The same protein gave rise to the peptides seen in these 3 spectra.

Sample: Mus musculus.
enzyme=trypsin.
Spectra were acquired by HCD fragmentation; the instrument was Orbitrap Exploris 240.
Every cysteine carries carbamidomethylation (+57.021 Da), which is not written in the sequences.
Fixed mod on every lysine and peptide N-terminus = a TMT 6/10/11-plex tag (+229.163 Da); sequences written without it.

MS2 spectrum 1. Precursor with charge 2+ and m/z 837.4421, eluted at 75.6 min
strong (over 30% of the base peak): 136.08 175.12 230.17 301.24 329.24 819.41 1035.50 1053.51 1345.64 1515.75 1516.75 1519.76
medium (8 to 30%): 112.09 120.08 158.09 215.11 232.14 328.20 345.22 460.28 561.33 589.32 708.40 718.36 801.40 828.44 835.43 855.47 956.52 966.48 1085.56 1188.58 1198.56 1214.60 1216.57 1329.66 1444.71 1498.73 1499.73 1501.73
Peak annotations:
y1: 175.12
y2: 232.14
y3: 345.22
y6: 708.40
y7: 855.47
y8: 956.52
y9: 1085.56
y10: 1214.60
y11: 1345.64
b1: 329.24
b2: 460.28
b3: 589.32
b4: 718.36
b5: 819.41
b6: 966.48
b7: 1053.51
b8: 1216.57
b9: 1329.66
y1-17: 158.09
y2-17: 215.11
y3-17: 328.20
b5-18: 801.40
b7-18: 1035.50
b8-18: 1198.56
a1: 301.24
a3: 561.33
a8: 1188.58
p-18^2: 828.44
imm(R-17): 112.09
imm(F): 120.08
imm(Y): 136.08
cleaved tag: 230.17
Ranked matches:
1) VMEETFSYLLGR (99%)

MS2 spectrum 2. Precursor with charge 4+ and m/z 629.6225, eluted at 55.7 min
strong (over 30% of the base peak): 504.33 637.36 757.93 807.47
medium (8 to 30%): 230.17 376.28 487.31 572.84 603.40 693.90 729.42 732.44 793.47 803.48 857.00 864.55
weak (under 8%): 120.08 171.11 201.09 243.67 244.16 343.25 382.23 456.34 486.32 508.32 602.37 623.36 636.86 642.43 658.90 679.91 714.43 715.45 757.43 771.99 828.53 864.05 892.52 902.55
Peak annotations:
y1: 376.28
y2: 504.33
y3: 603.40
y4: 732.44
y5: 803.48
y6: 902.55
b6^2: 508.32
b7^2: 572.84
b8^2: 637.36
b9^2: 693.90
b10^2: 729.42
b11^2: 757.93
b12^2: 807.47
b13^2: 857.00
b14^2: 892.52
y2-18: 486.32
y2-17: 487.31
y2-17^2: 244.16
y4-18: 714.43
int. VA: 171.11
int. AE: 201.09
cleaved tag: 230.17
Ranked matches:
1) SVGKANEELAGVVAEVQK (99%)

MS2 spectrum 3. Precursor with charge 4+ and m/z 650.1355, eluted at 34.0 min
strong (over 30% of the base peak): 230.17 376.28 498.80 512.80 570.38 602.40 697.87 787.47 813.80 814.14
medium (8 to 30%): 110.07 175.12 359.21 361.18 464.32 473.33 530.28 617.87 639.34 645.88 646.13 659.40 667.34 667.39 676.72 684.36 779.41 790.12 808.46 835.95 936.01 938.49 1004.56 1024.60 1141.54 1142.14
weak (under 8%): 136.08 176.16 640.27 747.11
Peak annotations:
y1: 376.28
y2: 473.33
y3: 570.38
y4^2: 464.32
y6^2: 602.40
y10^2: 787.47
y14^3: 747.11
b1: 359.21
b3: 530.28
b4: 667.34
b5: 1024.60
b5^2: 512.80
b9^2: 697.87
b10^2: 779.41
b11^2: 835.95
b12^3: 676.72
a4: 639.34
p-17^4: 645.88
imm(H): 110.07
imm(Y): 136.08
cleaved tag: 230.17
p-17^4 iso1: 646.13
Ranked matches:
1) EGNHKPGTDYLKPPK (99%)

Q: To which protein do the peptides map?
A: Arginase-1 (Arg1, Q61176).

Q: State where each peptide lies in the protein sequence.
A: SVGKANEELAGVVAEVQK (72-89), VMEETFSYLLGR (211-222), EGNHKPGTDYLKPPK (309-323).

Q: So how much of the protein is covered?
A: Of the 323 residues in the protein, the peptides cover 45, or 14%.